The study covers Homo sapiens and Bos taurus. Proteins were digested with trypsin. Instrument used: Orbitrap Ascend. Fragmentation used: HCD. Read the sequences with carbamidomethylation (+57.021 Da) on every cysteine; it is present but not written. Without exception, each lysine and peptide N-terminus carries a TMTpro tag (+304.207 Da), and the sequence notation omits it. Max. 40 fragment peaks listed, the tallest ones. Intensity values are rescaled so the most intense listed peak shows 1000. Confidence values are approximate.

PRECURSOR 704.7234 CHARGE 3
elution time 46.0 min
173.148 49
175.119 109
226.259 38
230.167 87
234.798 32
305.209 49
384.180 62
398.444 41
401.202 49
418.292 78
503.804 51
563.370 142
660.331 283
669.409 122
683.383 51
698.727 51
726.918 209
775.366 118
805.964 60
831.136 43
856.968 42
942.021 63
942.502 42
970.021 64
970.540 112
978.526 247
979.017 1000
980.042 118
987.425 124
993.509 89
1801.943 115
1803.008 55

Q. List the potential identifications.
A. IQFKPDDGTTPER
Conf.: 0.90
Lower-ranked matches: none

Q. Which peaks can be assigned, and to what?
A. 660.331 y6 | 726.918 b7(2+) | 563.370 b4(2+) | 987.425 y9 | 669.409 b6(2+) | 775.366 y7 | 175.119 y1 | 418.292 b1 | 805.964 b9(2+) | 698.727 parent-H2O(3+)

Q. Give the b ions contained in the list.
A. b1, b4, b6, b7 and b9.